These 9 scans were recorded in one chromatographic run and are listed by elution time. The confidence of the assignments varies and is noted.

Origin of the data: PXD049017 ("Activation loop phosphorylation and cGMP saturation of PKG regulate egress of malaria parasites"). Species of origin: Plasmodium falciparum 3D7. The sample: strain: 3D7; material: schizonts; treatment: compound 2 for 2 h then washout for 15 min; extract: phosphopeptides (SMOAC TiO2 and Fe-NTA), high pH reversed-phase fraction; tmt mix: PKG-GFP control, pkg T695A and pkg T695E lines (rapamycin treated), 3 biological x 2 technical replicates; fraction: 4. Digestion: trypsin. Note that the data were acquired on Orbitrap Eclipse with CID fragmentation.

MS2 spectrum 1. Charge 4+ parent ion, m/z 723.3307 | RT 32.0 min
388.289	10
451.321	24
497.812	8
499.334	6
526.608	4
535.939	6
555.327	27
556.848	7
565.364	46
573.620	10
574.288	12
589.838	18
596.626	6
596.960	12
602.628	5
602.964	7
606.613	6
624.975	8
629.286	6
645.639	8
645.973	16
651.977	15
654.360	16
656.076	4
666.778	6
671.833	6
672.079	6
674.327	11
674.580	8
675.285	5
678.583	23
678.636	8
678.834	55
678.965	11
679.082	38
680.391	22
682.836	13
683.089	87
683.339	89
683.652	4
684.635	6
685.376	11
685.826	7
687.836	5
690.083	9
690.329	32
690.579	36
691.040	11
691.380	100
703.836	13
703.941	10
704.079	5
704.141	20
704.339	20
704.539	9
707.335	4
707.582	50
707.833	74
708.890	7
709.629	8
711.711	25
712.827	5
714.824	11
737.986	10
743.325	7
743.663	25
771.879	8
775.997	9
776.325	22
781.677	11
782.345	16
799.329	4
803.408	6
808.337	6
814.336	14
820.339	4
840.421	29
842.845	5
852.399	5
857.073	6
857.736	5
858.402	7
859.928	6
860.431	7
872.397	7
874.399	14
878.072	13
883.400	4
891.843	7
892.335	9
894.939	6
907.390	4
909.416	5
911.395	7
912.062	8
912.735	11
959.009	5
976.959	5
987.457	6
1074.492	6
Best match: (tmtpro)-QK(tmtpro)EDS(ph)EHC(cam)NSM(ox)C(cam)DNK(tmtpro)
Confidence in the match: 0.99
Assignments:
m/z 451.321: y1
m/z 497.812: b3²⁺
m/z 555.327: b4²⁺
m/z 565.364: y2
m/z 589.838: b5-H3PO4²⁺
m/z 654.360: b6-H3PO4²⁺
m/z 680.391: y3
m/z 707.335: precursor-CH4SO⁴⁺
m/z 771.879: b7²⁺
m/z 799.329: y10-NH3²⁺
m/z 840.421: y4
m/z 859.928: b9-H3PO4²⁺
m/z 860.431: b9-H3PO4²⁺ isotope
m/z 976.959: b11-H3PO4²⁺
m/z 987.457: y5
m/z 1074.492: y6

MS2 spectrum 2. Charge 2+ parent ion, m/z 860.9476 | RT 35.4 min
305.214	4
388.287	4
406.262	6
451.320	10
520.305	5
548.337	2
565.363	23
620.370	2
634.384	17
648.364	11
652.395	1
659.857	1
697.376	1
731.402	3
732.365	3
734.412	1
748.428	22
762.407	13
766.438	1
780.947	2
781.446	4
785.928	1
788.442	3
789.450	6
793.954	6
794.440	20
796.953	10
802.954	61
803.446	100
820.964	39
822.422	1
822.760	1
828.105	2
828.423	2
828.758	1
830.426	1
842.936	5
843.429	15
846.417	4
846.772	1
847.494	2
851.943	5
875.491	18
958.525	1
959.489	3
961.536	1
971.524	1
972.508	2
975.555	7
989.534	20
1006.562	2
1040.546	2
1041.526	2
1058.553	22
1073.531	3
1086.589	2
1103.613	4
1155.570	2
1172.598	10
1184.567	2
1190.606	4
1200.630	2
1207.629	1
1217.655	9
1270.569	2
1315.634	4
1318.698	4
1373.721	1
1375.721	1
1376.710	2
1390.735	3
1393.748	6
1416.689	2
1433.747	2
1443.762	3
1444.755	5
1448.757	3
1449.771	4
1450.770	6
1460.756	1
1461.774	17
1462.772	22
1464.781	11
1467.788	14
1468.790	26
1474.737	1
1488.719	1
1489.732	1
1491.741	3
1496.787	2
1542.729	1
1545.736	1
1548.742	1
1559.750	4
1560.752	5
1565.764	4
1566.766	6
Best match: (tmtpro)-TNQNLNS(ph)NK(tmtpro)
Confidence in the match: 0.99
Assignments:
m/z 305.214: cleaved tag
m/z 406.262: b1
m/z 451.320: y1
m/z 520.305: b2
m/z 548.337: y2-NH3
m/z 565.363: y2
m/z 620.370: a3
m/z 634.384: y3-H3PO4
m/z 648.364: b3
m/z 732.365: y3
m/z 734.412: a4
m/z 748.428: y4-H3PO4
m/z 762.407: b4
m/z 847.494: a5
m/z 851.943: precursor-H2O²⁺
m/z 875.491: b5
m/z 959.489: y5
m/z 961.536: a6
m/z 971.524: b6-H2O
m/z 972.508: b6-NH3
m/z 975.555: y6-H3PO4
m/z 989.534: b6
m/z 1058.553: b7-H3PO4
m/z 1073.531: y6
m/z 1103.613: y7-H3PO4
m/z 1172.598: b8-H3PO4
m/z 1184.567: y7-NH3
m/z 1217.655: y8-H3PO4
m/z 1270.569: b8
m/z 1315.634: y8

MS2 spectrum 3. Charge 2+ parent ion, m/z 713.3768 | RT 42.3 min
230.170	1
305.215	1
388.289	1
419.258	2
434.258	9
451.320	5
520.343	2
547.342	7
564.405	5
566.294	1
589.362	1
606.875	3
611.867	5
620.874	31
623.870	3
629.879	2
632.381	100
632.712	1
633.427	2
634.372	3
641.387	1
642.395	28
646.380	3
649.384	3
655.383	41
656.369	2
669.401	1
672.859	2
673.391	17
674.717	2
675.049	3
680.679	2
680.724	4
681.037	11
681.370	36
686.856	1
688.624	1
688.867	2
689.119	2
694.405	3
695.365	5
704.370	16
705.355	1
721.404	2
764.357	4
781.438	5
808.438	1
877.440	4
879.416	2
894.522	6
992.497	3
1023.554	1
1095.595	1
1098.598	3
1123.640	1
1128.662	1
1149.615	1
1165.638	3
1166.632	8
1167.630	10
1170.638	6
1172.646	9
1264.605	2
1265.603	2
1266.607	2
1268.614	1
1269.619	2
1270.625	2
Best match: (tmtpro)-EISSSK(tmtpro)S(ph)
Confidence in the match: 0.90
Not ruled out: (tmtpro)-EISSS(ph)K(tmtpro)S [0.10]
Same sequence; the site is what is uncertain.
Assignments under the best match:
m/z 305.215: cleaved tag
m/z 434.258: b1
m/z 520.343: y2-H3PO4
m/z 547.342: b2
m/z 611.867: b6-H2O²⁺
m/z 620.874: b6²⁺
m/z 634.372: b3
m/z 694.405: y4-H3PO4
m/z 704.370: precursor-H2O²⁺
m/z 705.355: y3
m/z 721.404: b4
m/z 781.438: y5-H3PO4
m/z 808.438: b5
m/z 879.416: y5
m/z 894.522: y6-H3PO4
m/z 992.497: y6

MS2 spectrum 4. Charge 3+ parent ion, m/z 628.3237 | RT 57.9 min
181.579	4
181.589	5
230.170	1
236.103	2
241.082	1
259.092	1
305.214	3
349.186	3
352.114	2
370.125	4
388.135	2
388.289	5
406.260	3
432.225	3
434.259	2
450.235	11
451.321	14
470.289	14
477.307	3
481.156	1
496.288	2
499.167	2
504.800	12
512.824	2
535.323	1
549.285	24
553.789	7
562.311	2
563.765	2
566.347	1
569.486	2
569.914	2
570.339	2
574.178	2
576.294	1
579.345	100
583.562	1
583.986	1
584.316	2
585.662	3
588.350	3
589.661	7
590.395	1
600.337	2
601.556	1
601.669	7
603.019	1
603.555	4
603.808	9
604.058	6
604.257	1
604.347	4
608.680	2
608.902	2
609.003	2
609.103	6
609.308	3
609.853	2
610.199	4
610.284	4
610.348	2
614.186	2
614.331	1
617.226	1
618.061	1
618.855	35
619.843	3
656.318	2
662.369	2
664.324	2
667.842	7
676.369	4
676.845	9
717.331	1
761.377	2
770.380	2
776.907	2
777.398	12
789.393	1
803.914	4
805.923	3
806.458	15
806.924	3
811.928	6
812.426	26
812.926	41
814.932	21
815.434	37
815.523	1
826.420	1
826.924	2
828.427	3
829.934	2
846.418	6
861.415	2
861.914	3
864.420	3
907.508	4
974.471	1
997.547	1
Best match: (tmtpro)-EDIDS(ph)QGFRK(tmtpro)
Confidence in the match: 0.99
Assignments:
m/z 305.214: cleaved tag
m/z 406.260: y4²⁺
m/z 434.259: b1
m/z 451.321: y1
m/z 470.289: y5²⁺
m/z 504.800: y6-H3PO4²⁺
m/z 549.285: b2
m/z 553.789: y6²⁺
m/z 562.311: y7-H3PO4²⁺
m/z 590.395: y2-NH3
m/z 618.855: y8-H3PO4²⁺
m/z 662.369: b3
m/z 667.842: y8²⁺
m/z 676.369: y9-H3PO4²⁺
m/z 777.398: b4
m/z 846.418: b5-H3PO4
m/z 974.471: b6-H3PO4

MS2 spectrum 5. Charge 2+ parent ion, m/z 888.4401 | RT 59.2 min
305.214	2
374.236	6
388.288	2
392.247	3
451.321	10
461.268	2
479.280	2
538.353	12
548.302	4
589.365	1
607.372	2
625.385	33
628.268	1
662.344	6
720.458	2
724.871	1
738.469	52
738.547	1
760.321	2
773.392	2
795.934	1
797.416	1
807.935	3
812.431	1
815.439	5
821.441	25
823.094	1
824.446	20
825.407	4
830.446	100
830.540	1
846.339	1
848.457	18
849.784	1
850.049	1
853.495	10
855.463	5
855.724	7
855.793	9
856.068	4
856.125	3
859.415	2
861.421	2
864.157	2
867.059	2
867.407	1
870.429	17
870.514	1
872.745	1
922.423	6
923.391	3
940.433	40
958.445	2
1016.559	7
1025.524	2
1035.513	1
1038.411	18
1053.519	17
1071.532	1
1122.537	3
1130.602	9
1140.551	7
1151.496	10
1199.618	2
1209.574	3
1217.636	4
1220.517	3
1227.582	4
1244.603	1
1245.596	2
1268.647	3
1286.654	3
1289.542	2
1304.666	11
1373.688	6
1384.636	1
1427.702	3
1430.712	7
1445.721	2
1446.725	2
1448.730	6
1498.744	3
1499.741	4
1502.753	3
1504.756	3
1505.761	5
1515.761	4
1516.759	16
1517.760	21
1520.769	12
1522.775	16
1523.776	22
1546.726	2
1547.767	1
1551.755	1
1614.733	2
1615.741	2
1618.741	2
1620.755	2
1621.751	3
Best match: (tmtpro)-SSS(ph)NYDISSK(tmtpro)
Confidence in the match: 0.55
Not ruled out: (tmtpro)-S(ph)SSNYDISSK(tmtpro) [0.25]; (tmtpro)-SS(ph)SNYDISSK(tmtpro) [0.15]
Same sequence; the site is what is uncertain.
Assignments under the best match:
m/z 305.214: cleaved tag
m/z 392.247: b1
m/z 451.321: y1
m/z 461.268: b2-H2O
m/z 479.280: b2
m/z 538.353: y2
m/z 548.302: b3-H3PO4
m/z 607.372: y3-H2O
m/z 625.385: y3
m/z 628.268: b3-H2O
m/z 662.344: b4-H3PO4
m/z 720.458: y4-H2O
m/z 738.469: y4
m/z 760.321: b4
m/z 825.407: b5-H3PO4
m/z 853.495: y5
m/z 923.391: b5
m/z 940.433: b6-H3PO4
m/z 1016.559: y6
m/z 1038.411: b6
m/z 1053.519: b7-H3PO4
m/z 1130.602: y7
m/z 1140.551: b8-H3PO4
m/z 1151.496: b7
m/z 1199.618: y8-H3PO4
m/z 1220.517: b8-H2O
m/z 1227.582: b9-H3PO4
m/z 1286.654: y9-H3PO4
m/z 1384.636: y9

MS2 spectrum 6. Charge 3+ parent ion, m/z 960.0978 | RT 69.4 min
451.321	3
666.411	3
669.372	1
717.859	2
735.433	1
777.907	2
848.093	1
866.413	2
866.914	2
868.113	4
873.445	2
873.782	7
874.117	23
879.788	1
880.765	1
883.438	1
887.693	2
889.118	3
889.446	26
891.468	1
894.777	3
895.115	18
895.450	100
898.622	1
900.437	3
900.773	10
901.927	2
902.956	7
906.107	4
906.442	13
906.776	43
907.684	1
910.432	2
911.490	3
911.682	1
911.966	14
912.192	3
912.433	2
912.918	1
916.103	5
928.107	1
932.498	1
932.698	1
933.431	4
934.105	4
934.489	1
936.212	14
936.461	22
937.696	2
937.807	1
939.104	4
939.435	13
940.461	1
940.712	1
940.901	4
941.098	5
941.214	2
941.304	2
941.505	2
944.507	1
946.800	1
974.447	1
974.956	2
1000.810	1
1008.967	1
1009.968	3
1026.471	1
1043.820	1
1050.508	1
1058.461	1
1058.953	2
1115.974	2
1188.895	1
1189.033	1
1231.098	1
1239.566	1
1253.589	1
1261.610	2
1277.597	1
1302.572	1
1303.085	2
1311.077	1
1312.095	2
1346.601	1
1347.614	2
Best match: (tmtpro)-TM(ox)C(cam)NINYEGATRS(ph)FS(ph)NTK(tmtpro)
Confidence in the match: 0.70
Not ruled out: (tmtpro)-TM(ox)C(cam)NINYEGAT(ph)RSFS(ph)NTK(tmtpro) [0.10]; (tmtpro)-TM(ox)C(cam)NINYEGAT(ph)RS(ph)FSNTK(tmtpro) [0.05]
Same sequence; the site is what is uncertain.
Assignments under the best match:
m/z 451.321: y1
m/z 666.411: y3
m/z 717.859: y10-H3PO4²⁺
m/z 735.433: y4-H3PO4
m/z 866.413: b12²⁺
m/z 866.914: b12²⁺ isotope
m/z 940.461: b5
m/z 940.901: b13-H2O²⁺
m/z 974.447: b14-H3PO4²⁺
m/z 974.956: b14-H3PO4²⁺ isotope
m/z 1026.471: y14²⁺
m/z 1346.601: b8

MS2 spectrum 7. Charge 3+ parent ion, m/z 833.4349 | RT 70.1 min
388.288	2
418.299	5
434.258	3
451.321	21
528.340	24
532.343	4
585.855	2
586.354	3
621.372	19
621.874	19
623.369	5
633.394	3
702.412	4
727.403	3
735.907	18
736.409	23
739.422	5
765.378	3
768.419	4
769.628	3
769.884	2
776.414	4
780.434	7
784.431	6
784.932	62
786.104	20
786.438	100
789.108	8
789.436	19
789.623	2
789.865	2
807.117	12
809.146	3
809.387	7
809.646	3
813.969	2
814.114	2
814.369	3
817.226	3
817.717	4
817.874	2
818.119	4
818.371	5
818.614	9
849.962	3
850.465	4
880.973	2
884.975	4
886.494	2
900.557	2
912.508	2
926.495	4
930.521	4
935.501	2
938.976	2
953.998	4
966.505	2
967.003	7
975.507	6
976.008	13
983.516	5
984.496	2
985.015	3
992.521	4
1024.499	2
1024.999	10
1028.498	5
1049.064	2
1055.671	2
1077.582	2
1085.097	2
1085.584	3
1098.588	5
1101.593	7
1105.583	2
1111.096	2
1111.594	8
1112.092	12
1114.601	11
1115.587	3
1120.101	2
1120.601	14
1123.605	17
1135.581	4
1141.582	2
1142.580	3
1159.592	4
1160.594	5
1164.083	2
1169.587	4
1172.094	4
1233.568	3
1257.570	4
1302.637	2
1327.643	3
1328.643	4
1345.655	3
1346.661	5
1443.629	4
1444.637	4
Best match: (tmtpro)-LNTS(ph)LDNDADK(tmtpro)GDK(tmtpro)
Confidence in the match: 0.95
Assignments:
m/z 418.299: b1
m/z 451.321: y1
m/z 528.340: y4²⁺
m/z 532.343: b2
m/z 585.855: y5²⁺
m/z 586.354: y5²⁺ isotope
m/z 621.372: y6²⁺
m/z 621.874: y6²⁺ isotope
m/z 623.369: y3
m/z 633.394: b3
m/z 702.412: b4-H3PO4
m/z 735.907: y8²⁺
m/z 736.409: y8²⁺ isotope
m/z 849.962: y10²⁺
m/z 850.465: y10²⁺ isotope
m/z 930.521: b6-H3PO4
m/z 975.507: b13-H3PO4²⁺
m/z 1024.499: b13²⁺
m/z 1028.498: b6
m/z 1055.671: y4
m/z 1159.592: b8-H3PO4
m/z 1160.594: b8-H3PO4 isotope
m/z 1257.570: b8
m/z 1345.655: b10-H3PO4
m/z 1443.629: b10
m/z 1444.637: b10 isotope

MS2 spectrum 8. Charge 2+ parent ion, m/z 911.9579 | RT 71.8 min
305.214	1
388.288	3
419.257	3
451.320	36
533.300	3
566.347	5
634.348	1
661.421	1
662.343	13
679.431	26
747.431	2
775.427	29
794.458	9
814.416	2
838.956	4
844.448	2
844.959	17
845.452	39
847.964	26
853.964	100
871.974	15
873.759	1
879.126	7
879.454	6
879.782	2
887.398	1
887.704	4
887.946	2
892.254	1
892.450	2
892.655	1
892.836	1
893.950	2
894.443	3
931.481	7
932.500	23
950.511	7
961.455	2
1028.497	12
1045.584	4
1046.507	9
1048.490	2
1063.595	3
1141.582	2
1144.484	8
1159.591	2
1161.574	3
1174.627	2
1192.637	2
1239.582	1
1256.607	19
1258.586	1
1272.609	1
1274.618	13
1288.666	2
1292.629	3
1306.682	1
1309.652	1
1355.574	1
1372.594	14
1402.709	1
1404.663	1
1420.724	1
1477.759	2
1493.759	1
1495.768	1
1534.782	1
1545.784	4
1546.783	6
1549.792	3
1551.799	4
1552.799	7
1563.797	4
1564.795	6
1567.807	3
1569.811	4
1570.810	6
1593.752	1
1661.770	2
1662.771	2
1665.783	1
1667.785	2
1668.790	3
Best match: (tmtpro)-NNELSS(ph)DLDK(tmtpro)
Confidence in the match: 0.90
Not ruled out: (tmtpro)-NNELS(ph)SDLDK(tmtpro) [0.05]
Same sequence; the site is what is uncertain.
Assignments under the best match:
m/z 305.214: cleaved tag
m/z 419.257: b1
m/z 451.320: y1
m/z 533.300: b2
m/z 566.347: y2
m/z 634.348: a3
m/z 661.421: y3-H2O
m/z 662.343: b3
m/z 679.431: y3
m/z 747.431: a4
m/z 775.427: b4
m/z 794.458: y4
m/z 844.448: b5-H2O
m/z 931.481: b6-H3PO4
m/z 950.511: y6-H3PO4
m/z 961.455: y5
m/z 1046.507: b7-H3PO4
m/z 1048.490: y6
m/z 1063.595: y7-H3PO4
m/z 1144.484: b7
m/z 1159.591: b8-H3PO4
m/z 1161.574: y7
m/z 1192.637: y8-H3PO4
m/z 1272.609: y8-H2O
m/z 1274.618: b9-H3PO4
m/z 1306.682: y9-H3PO4
m/z 1355.574: b9-NH3
m/z 1372.594: b9
m/z 1404.663: y9

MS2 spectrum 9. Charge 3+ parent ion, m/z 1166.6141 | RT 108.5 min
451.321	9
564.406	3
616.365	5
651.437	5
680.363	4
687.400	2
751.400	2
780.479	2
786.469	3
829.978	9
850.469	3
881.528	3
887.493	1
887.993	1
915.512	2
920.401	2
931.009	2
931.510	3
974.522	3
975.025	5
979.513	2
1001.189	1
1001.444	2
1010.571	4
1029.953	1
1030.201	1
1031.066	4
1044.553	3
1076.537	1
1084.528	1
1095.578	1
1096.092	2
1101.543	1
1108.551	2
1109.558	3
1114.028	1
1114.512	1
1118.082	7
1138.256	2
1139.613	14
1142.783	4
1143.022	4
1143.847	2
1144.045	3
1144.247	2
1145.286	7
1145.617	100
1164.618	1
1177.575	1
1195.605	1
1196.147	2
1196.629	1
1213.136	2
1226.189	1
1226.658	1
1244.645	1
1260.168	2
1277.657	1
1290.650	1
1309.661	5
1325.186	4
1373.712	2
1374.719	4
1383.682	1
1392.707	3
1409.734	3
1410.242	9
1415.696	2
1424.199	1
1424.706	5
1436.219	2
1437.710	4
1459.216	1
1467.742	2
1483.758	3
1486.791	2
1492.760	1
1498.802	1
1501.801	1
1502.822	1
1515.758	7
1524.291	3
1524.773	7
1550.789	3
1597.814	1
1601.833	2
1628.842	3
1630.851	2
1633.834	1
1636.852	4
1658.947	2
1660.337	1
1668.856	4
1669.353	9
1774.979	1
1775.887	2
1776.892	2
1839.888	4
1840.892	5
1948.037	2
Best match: (tmtpro)-M(ox)IDAVEESIEISSDSK(tmtpro)EETESIK(tmtpro)
Confidence in the match: 0.99
Assignments:
m/z 451.321: y1
m/z 564.406: y2
m/z 616.365: b3-CH4SO
m/z 651.437: y3
m/z 680.363: b3
m/z 687.400: b4-CH4SO
m/z 751.400: b4
m/z 780.479: y4
m/z 786.469: y8²⁺
m/z 829.978: y9²⁺
m/z 850.469: b5
m/z 881.528: y5
m/z 887.493: y10²⁺
m/z 887.993: y10²⁺ isotope
m/z 915.512: b6-CH4SO
m/z 931.009: y11²⁺
m/z 931.510: y11²⁺ isotope
m/z 974.522: y12²⁺
m/z 975.025: y12²⁺ isotope
m/z 979.513: b6
m/z 1010.571: y6
m/z 1031.066: y13²⁺
m/z 1044.553: b7-CH4SO
m/z 1095.578: y14²⁺
m/z 1108.551: b7
m/z 1109.558: b7 isotope
m/z 1139.613: y7
m/z 1145.286: precursor-CH4SO³⁺
m/z 1177.575: b8-H2O
m/z 1244.645: b17²⁺
m/z 1260.168: y17²⁺
m/z 1290.650: b9-H2O
m/z 1373.712: b10-CH4SO
m/z 1409.734: y20²⁺
m/z 1410.242: y20²⁺ isotope
m/z 1415.696: b20-NH3²⁺
m/z 1424.199: b20²⁺
m/z 1437.710: b10
m/z 1459.216: b21-NH3²⁺
m/z 1486.791: b11-CH4SO
m/z 1515.758: b22-NH3²⁺
m/z 1550.789: b11
m/z 1658.947: y9
m/z 1775.887: b14-CH4SO
m/z 1776.892: b14-CH4SO isotope
m/z 1839.888: b14
m/z 1840.892: b14 isotope
m/z 1948.037: y12